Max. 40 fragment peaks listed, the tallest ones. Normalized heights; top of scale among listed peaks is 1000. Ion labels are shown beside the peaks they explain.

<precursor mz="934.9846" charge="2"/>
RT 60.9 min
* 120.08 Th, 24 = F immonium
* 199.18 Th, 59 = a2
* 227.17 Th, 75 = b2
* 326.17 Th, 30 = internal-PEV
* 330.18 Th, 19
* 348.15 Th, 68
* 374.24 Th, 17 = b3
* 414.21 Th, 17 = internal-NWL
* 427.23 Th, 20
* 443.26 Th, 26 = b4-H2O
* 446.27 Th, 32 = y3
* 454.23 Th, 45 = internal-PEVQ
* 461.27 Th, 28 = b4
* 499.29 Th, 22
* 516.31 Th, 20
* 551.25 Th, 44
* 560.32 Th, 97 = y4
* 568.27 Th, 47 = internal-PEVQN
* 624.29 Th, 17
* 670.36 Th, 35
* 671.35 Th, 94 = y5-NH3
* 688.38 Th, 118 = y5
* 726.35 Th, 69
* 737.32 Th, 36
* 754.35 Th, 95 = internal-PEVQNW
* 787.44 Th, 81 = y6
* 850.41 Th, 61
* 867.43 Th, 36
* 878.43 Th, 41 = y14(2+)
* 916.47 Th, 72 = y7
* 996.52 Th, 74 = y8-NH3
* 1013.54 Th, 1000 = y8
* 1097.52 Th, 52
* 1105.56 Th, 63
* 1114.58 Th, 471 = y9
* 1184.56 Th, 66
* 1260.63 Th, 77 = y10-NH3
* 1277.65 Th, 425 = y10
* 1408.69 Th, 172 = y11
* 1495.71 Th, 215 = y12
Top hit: LLFSMYTPEVQNWLK
Reliability: 99%
Chemical formula: C89H133N19O23S | Calculated mass: 1867.9542 Da | Precursor error: +0.2 ppm | Cleavages seen: 12 of 14 | Source protein: Isochorismatase-like domain-containing protein (PPAR00522_LOCUS15219, A0A7S0V9V2) | Residues: 87-101 | Precursor neutral mass: 1867.955 Da | Order not shown by the fragments: W13-K15

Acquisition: Derived from Polytomella sp. SAG 198.80. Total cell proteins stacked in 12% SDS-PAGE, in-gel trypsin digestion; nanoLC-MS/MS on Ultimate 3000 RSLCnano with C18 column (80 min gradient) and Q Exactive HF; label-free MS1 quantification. Recorded for this sample: strain: SAG 198.80; material: cells; medium: HBP medium with butyrate (1 gC/L); time: exponential growth phase. For digestion, trypsin was used. Instrument of acquisition: Q Exactive HF.